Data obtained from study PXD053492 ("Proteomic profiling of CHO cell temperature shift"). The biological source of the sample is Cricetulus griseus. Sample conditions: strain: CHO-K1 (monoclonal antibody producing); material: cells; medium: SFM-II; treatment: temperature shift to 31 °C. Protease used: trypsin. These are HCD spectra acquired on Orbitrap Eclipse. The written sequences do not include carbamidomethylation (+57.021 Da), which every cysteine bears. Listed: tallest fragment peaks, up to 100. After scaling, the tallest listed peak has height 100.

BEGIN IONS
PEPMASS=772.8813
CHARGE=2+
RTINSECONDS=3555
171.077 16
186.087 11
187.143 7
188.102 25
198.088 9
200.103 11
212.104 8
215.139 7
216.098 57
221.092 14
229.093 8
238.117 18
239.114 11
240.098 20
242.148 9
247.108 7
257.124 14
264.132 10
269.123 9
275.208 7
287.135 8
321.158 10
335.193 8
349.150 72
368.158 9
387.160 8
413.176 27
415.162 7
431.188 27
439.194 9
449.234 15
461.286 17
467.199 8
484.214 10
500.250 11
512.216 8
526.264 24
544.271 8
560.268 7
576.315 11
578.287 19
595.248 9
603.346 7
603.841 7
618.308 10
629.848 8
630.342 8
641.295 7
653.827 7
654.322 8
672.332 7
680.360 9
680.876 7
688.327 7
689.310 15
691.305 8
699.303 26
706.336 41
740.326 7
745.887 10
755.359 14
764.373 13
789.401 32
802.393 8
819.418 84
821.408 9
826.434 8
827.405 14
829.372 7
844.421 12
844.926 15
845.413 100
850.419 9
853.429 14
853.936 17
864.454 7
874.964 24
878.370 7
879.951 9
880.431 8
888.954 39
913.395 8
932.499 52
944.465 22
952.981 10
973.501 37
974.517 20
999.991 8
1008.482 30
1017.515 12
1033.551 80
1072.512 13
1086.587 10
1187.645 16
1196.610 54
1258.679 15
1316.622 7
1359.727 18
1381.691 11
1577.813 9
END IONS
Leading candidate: YGQYTIIQENSTK
Probability correct: 99%
Lower-ranked matches: none in contention
Chemical formula: C68H105N17O24
Error: -2.5 ppm
Cleavages seen: 9 of 12
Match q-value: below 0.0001
Source protein: Rho GTPase-activating protein 18 (LOC103158731, A0A8C2LG22)
Position in protein: 41-53
Organism: Cricetulus griseus
What each peak is: 221.092: b2 | 321.158: a3 | 335.193: y3 | 349.150: b3 | 449.234: y4 | 484.214: a4 | 512.216: b4 | 560.268: y5-H2O | 595.248: b5-H2O | 654.322: y11-NH3++ | 688.327: y6-H2O | 689.310: y6-NH3 | 706.336: y6 | 764.373: precursor-NH3++ | 802.393: y7-NH3 | 819.418: y7 | 932.499: y8 | 1033.551: y9 | 1196.610: y10 | 1381.691: y12
Looks chimeric with: NTNTINNGTQQQAQSMTATIKPGDDWKK (4+), giving 216.098: b2 | 275.208: y2 | 431.188: b4 | 461.286: y3 | 544.271: b5 | 576.315: y4 | 845.413: y7 | 1086.587: y9 | 1187.645: y10 | 1258.679: y11 | 1359.727: y12